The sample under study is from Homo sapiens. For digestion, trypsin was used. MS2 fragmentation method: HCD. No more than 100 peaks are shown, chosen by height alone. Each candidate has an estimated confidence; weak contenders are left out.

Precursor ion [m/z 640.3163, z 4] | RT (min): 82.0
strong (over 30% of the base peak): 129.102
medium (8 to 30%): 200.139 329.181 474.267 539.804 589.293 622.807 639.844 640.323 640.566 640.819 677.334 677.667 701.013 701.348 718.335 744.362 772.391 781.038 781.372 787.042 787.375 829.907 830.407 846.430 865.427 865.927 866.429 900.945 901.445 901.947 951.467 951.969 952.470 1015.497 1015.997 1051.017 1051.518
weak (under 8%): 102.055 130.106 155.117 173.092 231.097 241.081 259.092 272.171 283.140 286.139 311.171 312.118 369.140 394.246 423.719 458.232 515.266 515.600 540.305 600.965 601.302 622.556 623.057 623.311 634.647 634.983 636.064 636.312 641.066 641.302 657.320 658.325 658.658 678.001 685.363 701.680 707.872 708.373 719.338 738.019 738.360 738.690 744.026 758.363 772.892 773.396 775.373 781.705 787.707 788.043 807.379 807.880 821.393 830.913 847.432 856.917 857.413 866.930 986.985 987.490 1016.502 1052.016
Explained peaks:
* 272.171 = y2 +PR
* 474.267 = y4 +TT
* 589.293 = y5 +D
* 718.335 = y6 +E
* 846.430 = y7 +K
* 423.719 = y7^2+
* 707.872 = y13^2+
* 772.391 = y14^2+ +E
* 515.266 = y14^3+
* 829.907 = y15^2+ +D
* 865.427 = y16^2+ +A
* 900.945 = y17^2+ +A
* 600.965 = y17^3+
* 951.467 = y18^2+ +T
* 634.647 = y18^3+
* 986.985 = y19^2+ +A
* 658.325 = y19^3+
* 1015.497 = y20^2+ +G
* 677.334 = y20^3+
* 1051.017 = y21^2+ +A
* 701.013 = y21^3+
* 744.026 = y22^3+ +E
* 787.042 = y23^3+ +E
* 622.556 = y24^4+ +K
* 200.139 = b2 +AK
* 329.181 = b3 +E
* 657.320 = b7
* 758.363 = b8 +T
* 807.379 = b17^2+
* 856.917 = b18^2+ +V
* 821.393 = y15-NH3^2+
* 311.171 = b3-H2O
* 636.064 = parent-NH3^4+
* 173.092 = int. AT
* 231.097 = int. EE-CO
* 241.081 = int. EE-H2O
* 259.092 = int. EE
* 102.055 = immonium E
* 515.600 = y14^3+ 13C
* 601.302 = y17^3+ 13C
* 622.807 = y24^4+ 13C
* 623.057 = y24^4+ 13C2
* 623.311 = y24^4+ 13C3
* 634.983 = y18^3+ 13C
* 636.312 = parent-NH3^4+ 13C
* 658.658 = y19^3+ 13C
* 677.667 = y20^3+ 13C
* 678.001 = y20^3+ 13C2
* 701.348 = y21^3+ 13C
* 701.680 = y21^3+ 13C2
* 708.373 = y13^2+ 13C
* 719.338 = y6 13C
* 744.362 = y22^3+ 13C
* 772.892 = y14^2+ 13C
* 773.396 = y14^2+ 13C2
* 787.375 = y23^3+ 13C
* 787.707 = y23^3+ 13C2
* 788.043 = y23^3+ 13C3
* 807.880 = b17^2+ 13C
* 830.407 = y15^2+ 13C
* 830.913 = y15^2+ 13C2
* 847.432 = y7 13C
* 857.413 = b18^2+ 13C
* 865.927 = y16^2+ 13C
* 866.429 = y16^2+ 13C2
* 866.930 = y16^2+ 13C3
* 901.445 = y17^2+ 13C
* 901.947 = y17^2+ 13C2
* 951.969 = y18^2+ 13C
* 952.470 = y18^2+ 13C2
* 987.490 = y19^2+ 13C
* 1015.997 = y20^2+ 13C
* 1016.502 = y20^2+ 13C2
* 1051.518 = y21^2+ 13C
* 1052.016 = y21^2+ 13C2
Candidate: AKEEAGATAADEGRGQAVKEDTTPR
Reliability: confident
Chemical formula: C103H172N34O42 | Precursor error: -0.3 ppm | Explained intensity: 69% | Bonds covered: 18 of 24 | Protein match: Testis-specific H1 histone (H1-7, Q75WM6) | Position in protein: 204-228 | Protein's organism: Homo sapiens | Neutral mass: 2557.236 Da | Residues whose order the peaks leave open: G13-A17, P24-R25